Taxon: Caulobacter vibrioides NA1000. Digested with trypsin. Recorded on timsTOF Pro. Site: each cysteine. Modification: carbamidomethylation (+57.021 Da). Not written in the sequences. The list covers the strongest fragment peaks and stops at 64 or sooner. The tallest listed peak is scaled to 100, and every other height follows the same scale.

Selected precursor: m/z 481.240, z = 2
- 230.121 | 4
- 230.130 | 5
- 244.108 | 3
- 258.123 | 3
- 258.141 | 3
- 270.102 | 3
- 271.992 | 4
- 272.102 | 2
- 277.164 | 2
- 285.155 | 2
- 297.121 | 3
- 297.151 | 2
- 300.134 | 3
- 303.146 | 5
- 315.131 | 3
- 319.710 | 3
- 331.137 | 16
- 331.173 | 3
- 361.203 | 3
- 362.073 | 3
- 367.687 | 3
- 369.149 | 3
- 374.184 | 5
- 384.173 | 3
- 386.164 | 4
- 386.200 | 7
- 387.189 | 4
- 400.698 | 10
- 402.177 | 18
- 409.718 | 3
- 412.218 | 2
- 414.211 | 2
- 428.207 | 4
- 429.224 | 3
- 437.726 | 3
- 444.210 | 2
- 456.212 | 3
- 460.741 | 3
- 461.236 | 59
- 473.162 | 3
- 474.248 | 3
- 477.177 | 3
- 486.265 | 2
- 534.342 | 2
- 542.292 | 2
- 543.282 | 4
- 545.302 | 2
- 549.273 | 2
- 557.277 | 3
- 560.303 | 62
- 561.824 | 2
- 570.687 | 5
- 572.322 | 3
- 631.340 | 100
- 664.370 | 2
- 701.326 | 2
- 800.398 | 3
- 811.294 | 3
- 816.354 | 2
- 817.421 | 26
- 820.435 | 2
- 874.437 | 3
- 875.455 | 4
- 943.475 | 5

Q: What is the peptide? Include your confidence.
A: SGWAVGQEK
ID confidence: confident

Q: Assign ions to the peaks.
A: {"631.340": "y6", "560.303": "y5", "461.236": "y4", "817.421": "y7", "402.177": "b4", "331.137": "b3", "400.698": "y7-NH3++", "386.200": "y3-H2O", "303.146": "a3", "230.130": "int. WA-CO", "374.184": "a4", "387.189": "y3-NH3", "543.282": "y5-NH3", "258.123": "int. WA", "874.437": "y8", "244.108": "int. GW", "800.398": "y7-NH3", "258.141": "y2-H2O", "315.131": "int. GQE", "437.726": "y8++", "297.121": "int. GQE-H2O", "414.211": "int. GWAV", "444.210": "y4-NH3", "285.155": "int. VGQ", "542.292": "y5-H2O"}

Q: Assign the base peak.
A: Identity of m/z 631.340: y6 - the last 6 residues (AVGQEK), charge 1+.

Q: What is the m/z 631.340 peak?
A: You are looking at y6 at m/z 631.340, which corresponds to the last 6 residues (AVGQEK), charge 1+.